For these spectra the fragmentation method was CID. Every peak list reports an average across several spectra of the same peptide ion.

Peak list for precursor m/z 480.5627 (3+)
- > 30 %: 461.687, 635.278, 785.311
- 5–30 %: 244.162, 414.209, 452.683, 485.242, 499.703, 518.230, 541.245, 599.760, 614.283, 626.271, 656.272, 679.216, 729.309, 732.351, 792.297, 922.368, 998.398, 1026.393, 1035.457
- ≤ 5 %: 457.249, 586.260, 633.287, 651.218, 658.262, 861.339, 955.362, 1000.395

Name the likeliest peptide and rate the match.
  GLAYLHEDC(+57.02)HPK (0.99)

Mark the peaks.
244.162 (y2 +PK), 541.245 (y4 +C(+57.02)H), 656.272 (y5 +D), 785.311 (y6 +E), 922.368 (y7 +H), 461.687 (y7^2+), 1035.457 (y8 +L), 518.230 (y8^2+), 599.760 (y9^2+ +Y), 635.278 (y10^2+ +A), 452.683 (y7-H2O^2+), 626.271 (y10-H2O^2+), 414.209 (int YLH), 485.242 (int AYLH)